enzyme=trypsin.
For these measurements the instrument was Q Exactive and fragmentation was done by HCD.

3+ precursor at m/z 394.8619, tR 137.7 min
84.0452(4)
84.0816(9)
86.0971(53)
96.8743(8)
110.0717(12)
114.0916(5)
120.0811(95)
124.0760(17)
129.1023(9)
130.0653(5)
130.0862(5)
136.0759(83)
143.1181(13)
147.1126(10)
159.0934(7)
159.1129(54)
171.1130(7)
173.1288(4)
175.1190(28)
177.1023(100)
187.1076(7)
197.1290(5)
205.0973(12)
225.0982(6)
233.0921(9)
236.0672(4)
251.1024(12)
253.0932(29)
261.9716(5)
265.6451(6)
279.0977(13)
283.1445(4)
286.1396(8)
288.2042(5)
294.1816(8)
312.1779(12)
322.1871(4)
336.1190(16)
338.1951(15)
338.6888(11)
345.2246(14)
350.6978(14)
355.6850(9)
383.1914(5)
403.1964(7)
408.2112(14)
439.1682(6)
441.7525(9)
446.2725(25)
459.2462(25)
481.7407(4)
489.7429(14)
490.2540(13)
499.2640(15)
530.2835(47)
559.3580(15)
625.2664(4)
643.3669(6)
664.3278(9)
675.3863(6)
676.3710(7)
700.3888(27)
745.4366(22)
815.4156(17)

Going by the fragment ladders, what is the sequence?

Precursor at m/z 394.8619 and 3+, hence neutral mass 1181.564 Da.

y ions: C-terminus first, starting mass water plus a proton (19.018):
y1 175.1190: +156.1012 = R
y2 312.1779: +137.0589 = H
y3 459.2462: +147.0683 = F
y4 530.2835: +71.0373 = A
y5 643.3669: +113.0834 = L/I
y6 700.3888: +57.0219 = G
y7 815.4156: +115.0268 = D
What remains between the final y ion and the whole peptide (MH+)? 367.16 = a gap (residues unknown)

That gives [367.16]DGLAFHR; these steps do not settle the rest. Each L may be isoleucine.

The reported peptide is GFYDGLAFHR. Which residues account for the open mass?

Gap 367.16 -> GFY (367.153)
Calculated mass 1181.562 Da; observed 1181.564 Da.

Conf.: confident
Fragment ions: 175.12 y1, 312.18 y2, 459.25 y3, 530.28 y4, 265.65 y4^2, 643.37 y5, 322.19 y5^2, 700.39 y6, 350.70 y6^2, 815.42 y7, 408.21 y7^2, 489.74 y8^2, 205.10 b2, 177.10 a2, 143.12 GL-CO internal, 171.11 GL internal, 251.10 YD-CO internal, 279.10 YD internal, 286.14 DGL internal, 336.12 YDG internal, 86.10 imm. L/I, 110.07 imm. H, 120.08 imm. F, 136.08 imm. Y